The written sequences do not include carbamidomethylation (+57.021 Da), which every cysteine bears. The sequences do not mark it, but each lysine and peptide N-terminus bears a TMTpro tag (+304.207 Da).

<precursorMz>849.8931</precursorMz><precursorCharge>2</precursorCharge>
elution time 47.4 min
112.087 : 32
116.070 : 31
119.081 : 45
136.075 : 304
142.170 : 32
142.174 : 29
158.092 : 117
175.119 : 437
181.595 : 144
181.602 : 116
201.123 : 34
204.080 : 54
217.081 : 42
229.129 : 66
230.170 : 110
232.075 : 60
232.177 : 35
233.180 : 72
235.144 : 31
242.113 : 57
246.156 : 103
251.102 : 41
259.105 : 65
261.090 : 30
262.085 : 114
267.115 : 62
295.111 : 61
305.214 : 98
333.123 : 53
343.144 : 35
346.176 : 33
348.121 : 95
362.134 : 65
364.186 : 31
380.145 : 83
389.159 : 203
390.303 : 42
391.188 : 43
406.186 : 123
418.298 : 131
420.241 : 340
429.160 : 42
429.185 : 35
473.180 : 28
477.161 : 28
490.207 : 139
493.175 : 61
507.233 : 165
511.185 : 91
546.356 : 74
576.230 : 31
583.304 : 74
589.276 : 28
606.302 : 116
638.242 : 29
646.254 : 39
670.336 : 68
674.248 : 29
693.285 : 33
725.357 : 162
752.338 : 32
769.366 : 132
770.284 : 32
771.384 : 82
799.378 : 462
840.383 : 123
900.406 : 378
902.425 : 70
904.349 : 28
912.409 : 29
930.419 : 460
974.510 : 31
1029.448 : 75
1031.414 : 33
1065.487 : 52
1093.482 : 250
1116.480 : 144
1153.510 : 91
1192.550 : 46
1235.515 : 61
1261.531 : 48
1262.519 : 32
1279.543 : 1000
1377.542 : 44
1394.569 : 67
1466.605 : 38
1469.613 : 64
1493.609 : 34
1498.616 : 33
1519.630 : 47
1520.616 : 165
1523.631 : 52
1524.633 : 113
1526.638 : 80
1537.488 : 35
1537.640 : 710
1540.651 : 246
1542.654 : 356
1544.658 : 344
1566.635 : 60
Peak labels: {"imm. R-NH3": 112.087, "imm. Y": 136.075, "y1-NH3": 158.092, "y1": 175.119, "int. VT": 201.123, "int. CA-CO": 204.080, "int. SE": 217.081, "y2-NH3": 229.129, "int. CA": 232.075, "y2": 246.156, "int. YS": 251.102, "int. EM": 261.090, "int. TC": 262.085, "int. MY-CO": 267.115, "int. MY": 295.111, "cleaved tag": 305.214, "int. TCA": 333.123, "int. YVT-H2O": 346.176, "int. SEM": 348.121, "int. YSE-H2O": 362.134, "int. YVT": 364.186, "int. YSE": 380.145, "y3-NH3": 389.159, "y3": 406.186, "b1": 420.241, "y4-NH3": 490.207, "y4": 507.233, "int. YSEM": 511.185, "b2": 583.304, "y5-NH3": 589.276, "y5": 606.302, "b3": 670.336, "y6-NH3": 752.338, "y6": 769.366, "a4": 771.384, "b4": 799.378, "y7": 900.406, "a5": 902.425, "b5-H2O": 912.409, "b5": 930.419, "y8": 1029.448, "a6": 1065.487, "b6": 1093.482, "y9": 1116.480, "b7": 1192.550, "y10-H2O": 1261.531, "y10-NH3": 1262.519, "y10": 1279.543}
Match: DYSEMYVTCAR (0.99)
Calculated mass: 1697.7714 Da
Precursor error: +0.2 ppm
Protein match: Regucalcin (Rgn, Q64374)
Location: 254-264

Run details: Source species: Mus musculus. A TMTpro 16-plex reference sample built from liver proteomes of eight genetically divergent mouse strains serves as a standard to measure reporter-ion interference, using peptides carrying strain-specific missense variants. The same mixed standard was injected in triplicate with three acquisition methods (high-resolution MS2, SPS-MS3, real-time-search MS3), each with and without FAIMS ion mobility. Sample conditions: material: liver; mixed channels: liver from 8 mouse strains (129S1/SvImJ, A/J, C57BL/6J, CAST/EiJ, NOD/ShiLtJ, NZO/HlLtJ, PWK/PhJ, WSB/EiJ). Proteins were proteolysed with trypsin. Instrument and fragmentation method: Orbitrap Eclipse, HCD.